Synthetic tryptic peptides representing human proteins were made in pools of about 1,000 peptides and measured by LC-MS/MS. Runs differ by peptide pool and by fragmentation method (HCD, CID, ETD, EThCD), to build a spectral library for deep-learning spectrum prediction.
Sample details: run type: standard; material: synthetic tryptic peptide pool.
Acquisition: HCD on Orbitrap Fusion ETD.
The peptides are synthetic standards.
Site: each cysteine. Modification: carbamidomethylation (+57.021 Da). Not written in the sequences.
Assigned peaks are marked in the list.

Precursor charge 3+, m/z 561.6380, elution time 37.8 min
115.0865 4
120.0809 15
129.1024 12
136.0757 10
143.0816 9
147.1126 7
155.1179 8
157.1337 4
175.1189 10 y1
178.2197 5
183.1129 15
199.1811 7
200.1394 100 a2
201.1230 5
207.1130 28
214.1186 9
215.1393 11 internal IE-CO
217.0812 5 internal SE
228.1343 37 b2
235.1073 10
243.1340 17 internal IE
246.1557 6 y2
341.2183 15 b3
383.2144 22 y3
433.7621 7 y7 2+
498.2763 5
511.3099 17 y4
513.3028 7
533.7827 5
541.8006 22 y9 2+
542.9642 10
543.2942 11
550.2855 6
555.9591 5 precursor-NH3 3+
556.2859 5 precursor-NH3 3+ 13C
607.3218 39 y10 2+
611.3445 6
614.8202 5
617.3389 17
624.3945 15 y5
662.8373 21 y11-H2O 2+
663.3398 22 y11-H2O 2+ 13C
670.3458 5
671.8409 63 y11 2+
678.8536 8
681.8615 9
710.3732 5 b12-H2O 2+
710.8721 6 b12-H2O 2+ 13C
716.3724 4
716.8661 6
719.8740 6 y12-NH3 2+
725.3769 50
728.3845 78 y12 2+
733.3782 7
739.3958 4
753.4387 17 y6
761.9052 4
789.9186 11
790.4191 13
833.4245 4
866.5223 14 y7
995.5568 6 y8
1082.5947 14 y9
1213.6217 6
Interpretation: NLIEMSELEIKHAR - 0.99
Modified residues: none
Elemental formula: C72H123N21O23S
Precursor mass error: +6.0 ppm
Share of listed intensity explained: 63%
Backbone bonds with an ion: 12 of 13
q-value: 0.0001
Neutral mass: 1681.892 Da